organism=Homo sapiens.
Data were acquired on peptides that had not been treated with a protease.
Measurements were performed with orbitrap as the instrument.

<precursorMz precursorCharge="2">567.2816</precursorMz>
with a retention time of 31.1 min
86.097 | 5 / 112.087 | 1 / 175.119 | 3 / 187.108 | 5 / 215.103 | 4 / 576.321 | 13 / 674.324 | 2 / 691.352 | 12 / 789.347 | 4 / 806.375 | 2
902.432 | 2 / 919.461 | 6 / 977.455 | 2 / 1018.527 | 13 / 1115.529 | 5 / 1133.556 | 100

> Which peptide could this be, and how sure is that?
DVIDDASSRR (0.99)

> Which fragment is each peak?
immonium L/I = 86.097, immonium R-NH3 = 112.087, y1 = 175.119, a2 = 187.108, b2 = 215.103, y5 = 576.321, y6-NH3 = 674.324, y6 = 691.352, y7-NH3 = 789.347, y7 = 806.375, y8-NH3 = 902.432, y8 = 919.461, y9 = 1018.527, parent = 1133.556